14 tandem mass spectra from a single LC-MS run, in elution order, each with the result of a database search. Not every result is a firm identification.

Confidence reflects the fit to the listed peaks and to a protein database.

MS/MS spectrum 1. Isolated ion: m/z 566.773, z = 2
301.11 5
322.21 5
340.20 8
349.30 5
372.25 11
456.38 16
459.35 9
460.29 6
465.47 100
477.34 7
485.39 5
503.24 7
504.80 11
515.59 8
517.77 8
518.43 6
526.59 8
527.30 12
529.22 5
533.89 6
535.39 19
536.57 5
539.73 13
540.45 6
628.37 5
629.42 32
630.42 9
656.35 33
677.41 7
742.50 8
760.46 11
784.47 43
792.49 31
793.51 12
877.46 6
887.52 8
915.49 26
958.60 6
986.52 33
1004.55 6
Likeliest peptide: (fo)-ARAEAEQMAK [moderate]
Matched peaks: 349.30: y_3 | 456.38: b_4 | 459.35: y_4-H2O | 477.34: y_4 | 527.30: b_5 | 628.37: a_6 | 656.35: b_6 | 677.41: y_6 | 784.47: b_7 | 877.46: y_8 | 887.52: a_8 | 915.49: b_8 | 958.60: a_9 | 986.52: b_9

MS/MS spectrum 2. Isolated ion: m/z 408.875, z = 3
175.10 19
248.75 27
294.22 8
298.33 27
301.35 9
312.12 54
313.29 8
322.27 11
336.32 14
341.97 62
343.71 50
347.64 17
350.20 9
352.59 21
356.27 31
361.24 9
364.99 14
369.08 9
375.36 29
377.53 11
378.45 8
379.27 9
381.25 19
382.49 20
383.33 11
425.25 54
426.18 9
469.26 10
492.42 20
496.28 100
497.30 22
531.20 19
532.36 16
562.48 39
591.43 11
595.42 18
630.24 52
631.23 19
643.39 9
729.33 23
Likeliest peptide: TGT(-h2o)C(cam)EVVALHR [moderate] / T(-h2o)GTC(cam)EVVALHR [very weak] / TGTC(cam)E(-h2o)VVALHR [very weak]
Matched peaks, assuming the first: 175.10: y_1 | 248.75: y_4++ | 294.22: y_2-H2O | 298.33: y_5++ | 312.12: y_2 | 347.64: y_6++ | 356.27: b_7-H2O++ or y_9+++ | 425.25: y_3 | 426.18: y_3 isotope | 492.42: y_8++ | 496.28: y_4 | 497.30: y_4 isotope | 531.20: b_5 | 562.48: y_10++ | 595.42: y_5 | 630.24: b_6 | 631.23: b_6 isotope | 729.33: b_7

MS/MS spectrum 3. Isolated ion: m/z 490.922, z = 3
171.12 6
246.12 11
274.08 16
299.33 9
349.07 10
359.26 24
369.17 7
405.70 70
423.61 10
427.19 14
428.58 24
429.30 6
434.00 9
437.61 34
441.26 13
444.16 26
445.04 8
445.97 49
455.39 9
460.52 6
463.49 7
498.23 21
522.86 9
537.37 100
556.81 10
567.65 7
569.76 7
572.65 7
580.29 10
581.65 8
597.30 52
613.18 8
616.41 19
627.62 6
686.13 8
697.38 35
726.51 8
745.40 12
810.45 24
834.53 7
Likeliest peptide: AQQVAVQ(deam)EQEIAR [very strong]
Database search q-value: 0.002
Matched peaks: 246.12: y_2 | 299.33: b_6++ | 359.26: y_3 | 427.19: b_4 | 428.58: b_8++ or y_7-H2O++ | 437.61: y_7++ | 498.23: b_5 | 522.86: y_9++ | 556.81: b_10++ | 580.29: b_6-NH3 | 597.30: b_6 | 613.18: b_11++ | 616.41: y_5 | 726.51: b_7 | 745.40: y_6

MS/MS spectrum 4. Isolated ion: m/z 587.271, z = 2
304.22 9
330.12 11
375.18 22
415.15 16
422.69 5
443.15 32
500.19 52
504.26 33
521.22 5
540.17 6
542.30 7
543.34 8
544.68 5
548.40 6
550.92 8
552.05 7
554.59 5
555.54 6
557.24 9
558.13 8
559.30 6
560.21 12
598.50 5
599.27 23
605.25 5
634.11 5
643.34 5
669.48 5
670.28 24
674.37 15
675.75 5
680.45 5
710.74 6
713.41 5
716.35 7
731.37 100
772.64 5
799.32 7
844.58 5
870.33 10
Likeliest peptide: (fo)-DADIGVAEAER [strong]
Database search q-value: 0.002
Matched peaks: 304.22: y_2 | 330.12: b_3 | 375.18: y_3 | 415.15: a_4 | 422.69: y_8++ | 443.15: b_4 | 500.19: b_5 | 504.26: y_4 | 557.24: y_5-H2O | 599.27: b_6 | 670.28: b_7 | 674.37: y_6 | 713.41: y_7-H2O | 731.37: y_7 | 799.32: b_8 | 844.58: y_8 | 870.33: b_9

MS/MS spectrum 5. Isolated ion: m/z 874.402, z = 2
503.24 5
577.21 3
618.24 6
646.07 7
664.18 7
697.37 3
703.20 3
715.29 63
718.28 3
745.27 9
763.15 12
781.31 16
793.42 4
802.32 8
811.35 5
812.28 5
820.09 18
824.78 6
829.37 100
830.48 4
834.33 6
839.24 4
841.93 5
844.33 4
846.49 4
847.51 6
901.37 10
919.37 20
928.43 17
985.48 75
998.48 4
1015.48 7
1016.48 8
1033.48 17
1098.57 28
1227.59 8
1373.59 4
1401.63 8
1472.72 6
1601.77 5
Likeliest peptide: VSC(cam)C(pam)ELGVNPDQVEK [moderate]
Matched peaks: 618.24: y_5 | 697.37: y_6-H2O | 715.29: y_6 | 745.27: b_6-H2O | 763.15: b_6 | 781.31: y_13++ | 802.32: b_7-H2O | 811.35: y_7-H2O | 824.78: y_14++ | 829.37: y_7 | 830.48: y_7 isotope | 901.37: b_8-H2O | 919.37: b_8 | 928.43: y_8 | 985.48: y_9 | 1015.48: b_9-H2O | 1016.48: b_9-NH3 | 1033.48: b_9 | 1098.57: y_10 | 1227.59: y_11 | 1373.59: b_12 | 1401.63: y_12 | 1472.72: b_13 | 1601.77: b_14

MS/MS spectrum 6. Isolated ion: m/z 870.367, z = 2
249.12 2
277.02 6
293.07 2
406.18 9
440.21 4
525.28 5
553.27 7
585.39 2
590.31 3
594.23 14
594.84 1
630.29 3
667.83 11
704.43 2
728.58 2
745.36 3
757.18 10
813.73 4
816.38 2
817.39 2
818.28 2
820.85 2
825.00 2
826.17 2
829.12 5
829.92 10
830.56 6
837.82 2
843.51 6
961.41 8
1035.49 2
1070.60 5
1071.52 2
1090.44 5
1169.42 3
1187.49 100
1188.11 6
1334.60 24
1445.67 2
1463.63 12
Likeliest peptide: IYEFPETDDEEE(-h2o)NK [very weak] / IYEFPETDDE(-h2o)EENK [very weak] / IYEFPETDDEE(-h2o)ENK [very weak] / IYEFPETDD(-h2o)EEENK [very weak]
Matched peaks, assuming the first: 406.18: b_3 | 525.28: a_4 | 553.27: b_4 | 594.23: y_10++ | 630.29: y_5 | 667.83: y_11++ | 745.36: y_6 | 813.73: y_13++ | 961.41: y_8 | 1090.44: y_9 | 1169.42: y_10-H2O | 1187.49: y_10 | 1334.60: y_11 | 1445.67: y_12-H2O | 1463.63: y_12

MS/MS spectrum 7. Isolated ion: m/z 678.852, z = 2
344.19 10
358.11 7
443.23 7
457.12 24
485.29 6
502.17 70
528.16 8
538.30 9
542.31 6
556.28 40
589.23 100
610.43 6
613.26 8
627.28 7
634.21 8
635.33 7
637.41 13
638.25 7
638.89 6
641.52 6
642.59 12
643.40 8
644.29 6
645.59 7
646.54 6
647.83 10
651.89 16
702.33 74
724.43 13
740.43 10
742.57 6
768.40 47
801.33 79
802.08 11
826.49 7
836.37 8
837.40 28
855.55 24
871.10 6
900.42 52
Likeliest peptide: VDEIVVLSGD(-h2o)NSK [weak] / VDEIVVLSGDNS(-h2o)K [weak]
Matched peaks, assuming the first: 344.19: b_3 | 457.12: b_4 | 502.17: y_5 | 538.30: b_5-H2O | 556.28: b_5 | 589.23: y_6 | 627.28: a_6 | 637.41: b_6-H2O | 638.25: b_6-H2O isotope | 702.33: y_7 | 740.43: a_7 | 768.40: b_7 | 801.33: y_8 | 837.40: b_8-H2O | 855.55: b_8 | 900.42: y_9

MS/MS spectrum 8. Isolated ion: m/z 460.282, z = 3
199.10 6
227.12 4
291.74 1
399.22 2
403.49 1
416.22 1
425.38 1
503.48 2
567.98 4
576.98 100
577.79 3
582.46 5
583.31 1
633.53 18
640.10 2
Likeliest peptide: ILFRPVAS(-h2o)QLPR [very weak]
Matched peaks: 199.10: a_2 | 227.12: b_2 | 503.48: y_9++ | 567.98: y_10-H2O++ | 576.98: y_10++ | 582.46: y_5 | 583.31: y_5 isotope | 633.53: y_11++

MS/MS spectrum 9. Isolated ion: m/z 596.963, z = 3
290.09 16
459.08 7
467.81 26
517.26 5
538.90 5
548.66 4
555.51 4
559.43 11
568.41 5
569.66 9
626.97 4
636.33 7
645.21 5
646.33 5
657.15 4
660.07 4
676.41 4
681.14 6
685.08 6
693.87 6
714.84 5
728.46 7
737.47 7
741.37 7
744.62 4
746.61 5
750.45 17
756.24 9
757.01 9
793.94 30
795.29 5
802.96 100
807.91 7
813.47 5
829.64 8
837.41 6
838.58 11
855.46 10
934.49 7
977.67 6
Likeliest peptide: AIMAHMTVE(-h2o)EIYKDR [very weak] / AIMAHMTVEE(-h2o)IYKDR [very weak] / AIMAHMTVEEIYKD(-h2o)R [very weak]
Matched peaks, assuming the first: 290.09: y_2 | 467.81: y_7++ | 517.26: y_8++ | 676.41: y_5-H2O | 737.47: y_12++ | 750.45: b_13++ | 756.24: b_7 | 793.94: y_13-H2O++ | 802.96: y_13++ | 807.91: b_14++ | 837.41: b_8-H2O | 855.46: b_8 | 934.49: y_7

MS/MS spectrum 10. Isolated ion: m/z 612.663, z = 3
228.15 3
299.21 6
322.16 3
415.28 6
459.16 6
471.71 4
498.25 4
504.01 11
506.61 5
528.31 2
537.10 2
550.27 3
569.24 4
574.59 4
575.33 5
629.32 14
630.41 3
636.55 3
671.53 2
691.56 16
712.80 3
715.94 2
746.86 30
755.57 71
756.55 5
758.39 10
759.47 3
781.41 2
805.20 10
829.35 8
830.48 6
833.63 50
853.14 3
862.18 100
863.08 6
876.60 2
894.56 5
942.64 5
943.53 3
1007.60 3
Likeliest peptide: IGGVQQDT(-h2o)ILAEGLHFR [weak] / IGGVQQD(-h2o)TILAEGLHFR [weak]
Matched peaks, assuming the first: 228.15: b_3 | 322.16: y_2 | 415.28: y_7++ | 459.16: y_3 | 471.71: y_8++ | 504.01: y_13+++ or b_10++ | 528.31: y_9++ | 629.32: y_5 | 630.41: y_5 isotope | 691.56: y_12++ | 746.86: y_13-NH3++ or y_13-H2O++ | 755.57: y_13++ | 758.39: y_6 | 759.47: y_6 isotope | 781.41: b_8 | 805.20: y_14++ | 829.35: y_7 | 833.63: y_15++ | 862.18: y_16++ | 894.56: b_9 | 942.64: y_8 | 943.53: y_8 isotope | 1007.60: b_10

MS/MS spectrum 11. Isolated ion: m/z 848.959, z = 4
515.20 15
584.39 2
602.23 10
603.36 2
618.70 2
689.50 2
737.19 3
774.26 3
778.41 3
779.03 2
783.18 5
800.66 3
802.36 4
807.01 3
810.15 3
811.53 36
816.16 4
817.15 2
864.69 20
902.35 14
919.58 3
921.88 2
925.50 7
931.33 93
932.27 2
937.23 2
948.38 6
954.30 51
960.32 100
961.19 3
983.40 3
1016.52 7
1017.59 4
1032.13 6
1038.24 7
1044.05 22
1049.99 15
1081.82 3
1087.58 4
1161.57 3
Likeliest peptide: ILQQIPDHPKHFTVHPDTGVITTTTPLLDR with an M+2 precursor [very weak]
Matched peaks: 800.66: y_15++ | 1044.05: b_18-H2O++ | 1049.99: y_28-H2O+++ or y_28-NH3+++

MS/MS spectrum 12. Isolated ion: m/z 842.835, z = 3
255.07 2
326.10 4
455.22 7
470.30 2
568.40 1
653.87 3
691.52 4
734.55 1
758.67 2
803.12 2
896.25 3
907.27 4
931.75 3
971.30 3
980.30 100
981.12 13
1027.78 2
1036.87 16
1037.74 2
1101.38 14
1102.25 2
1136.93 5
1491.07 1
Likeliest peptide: (fo)-LLAELPASVHALTGVDLSKIPLIK [weak]
Matched peaks: 255.07: b_2 | 326.10: b_3 | 455.22: b_4 | 470.30: y_4 | 568.40: b_5 | 653.87: y_19+++ | 691.52: y_20+++ | 896.25: y_17++ | 931.75: y_18++ | 971.30: y_19-H2O++ | 980.30: y_19++ | 1036.87: y_20++ | 1101.38: y_21++ | 1136.93: y_22++

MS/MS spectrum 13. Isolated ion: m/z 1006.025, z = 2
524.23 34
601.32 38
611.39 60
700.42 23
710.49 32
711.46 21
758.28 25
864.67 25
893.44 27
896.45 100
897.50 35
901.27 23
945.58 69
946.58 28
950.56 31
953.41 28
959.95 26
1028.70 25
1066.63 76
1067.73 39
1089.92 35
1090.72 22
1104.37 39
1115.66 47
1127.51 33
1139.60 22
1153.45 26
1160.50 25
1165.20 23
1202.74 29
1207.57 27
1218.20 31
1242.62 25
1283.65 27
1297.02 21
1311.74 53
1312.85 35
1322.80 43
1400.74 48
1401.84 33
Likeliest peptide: (fo)-VASSDLVNMGISVVSYTLK [weak]
Matched peaks: 524.23: y_4 | 601.32: b_6 | 611.39: y_5 | 700.42: b_7 | 710.49: y_6 | 896.45: y_8 | 897.50: y_8 isotope | 945.58: b_9 | 946.58: b_9 isotope | 1066.63: y_10 | 1067.73: y_10 isotope | 1115.66: b_11 | 1202.74: b_12 | 1283.65: b_13-H2O | 1311.74: y_12 | 1312.85: y_12 isotope | 1400.74: b_14 | 1401.84: b_14 isotope

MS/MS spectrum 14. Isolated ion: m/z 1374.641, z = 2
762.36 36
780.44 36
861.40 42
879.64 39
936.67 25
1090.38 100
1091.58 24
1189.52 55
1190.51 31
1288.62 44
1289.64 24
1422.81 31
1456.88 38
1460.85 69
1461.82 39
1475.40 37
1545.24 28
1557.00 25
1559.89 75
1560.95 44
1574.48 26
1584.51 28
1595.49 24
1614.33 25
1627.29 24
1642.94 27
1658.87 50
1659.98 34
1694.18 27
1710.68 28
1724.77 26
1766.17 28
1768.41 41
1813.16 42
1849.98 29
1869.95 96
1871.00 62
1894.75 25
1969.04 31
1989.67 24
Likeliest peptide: (myr)-GNC(cam)HTVGPNEALVVSGGC(cam)C(cam)GSDYK [weak]
Matched peaks: 762.36: b_5-H2O | 780.44: b_5 | 861.40: b_6-H2O | 879.64: b_6 | 936.67: b_7 | 1090.38: y_10 | 1189.52: y_11 | 1190.51: y_11 isotope | 1288.62: y_12 | 1289.64: y_12 isotope | 1460.85: b_12 | 1461.82: b_12 isotope | 1559.89: b_13 | 1560.95: b_13 isotope | 1658.87: b_14 | 1659.98: b_14 isotope | 1813.16: y_17 | 1869.95: y_18 | 1871.00: y_18 isotope | 1969.04: y_19

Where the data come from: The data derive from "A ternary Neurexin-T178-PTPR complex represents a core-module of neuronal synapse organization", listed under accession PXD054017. The study's record names Mus musculus and Rattus norvegicus. Sample conditions: material: brain membrane fraction; treatment: affinity purification with anti-TAFA2; method: Orbitrap Elite, CID top10. The digest was prepared with trypsin. The fragments were produced by CID. Fragment m/z values are accurate only to about 0.5.